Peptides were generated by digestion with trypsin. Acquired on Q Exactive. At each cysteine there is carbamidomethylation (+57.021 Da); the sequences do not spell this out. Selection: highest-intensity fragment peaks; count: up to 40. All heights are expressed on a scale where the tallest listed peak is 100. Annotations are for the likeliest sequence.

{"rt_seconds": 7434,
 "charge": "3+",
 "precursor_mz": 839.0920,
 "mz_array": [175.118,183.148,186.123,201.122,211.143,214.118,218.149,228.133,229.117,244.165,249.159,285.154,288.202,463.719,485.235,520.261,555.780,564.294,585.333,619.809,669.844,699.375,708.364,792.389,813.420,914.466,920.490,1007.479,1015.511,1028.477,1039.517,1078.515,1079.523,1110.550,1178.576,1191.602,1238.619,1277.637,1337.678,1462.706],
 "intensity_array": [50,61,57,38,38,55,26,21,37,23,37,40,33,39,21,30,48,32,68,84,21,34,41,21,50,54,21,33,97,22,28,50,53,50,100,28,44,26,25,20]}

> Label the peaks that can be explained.
* 1178.576 = y10
* 1015.511 = y9
* 619.809 = b11^2
* 585.333 = y5
* 183.148 = a2
* 914.466 = y8
* 813.420 = y7
* 1110.550 = b10
* 175.118 = y1
* 555.780 = b10^2
* 1238.619 = b11
* 463.719 = b8^2
* 201.122 = internal LS
* 211.143 = b2
* 699.375 = y6
* 288.202 = y2
* 520.261 = b9^2
* 1039.517 = b9
* 1277.637 = y11
* 1337.678 = b12
* 792.389 = b14-H2O^2
* 228.133 = internal QV

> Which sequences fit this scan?
- PLSQAYHELAQVYTTNNPAELR, probability 0.99

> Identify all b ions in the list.
b2, b8, b9, b10, b11 and b12.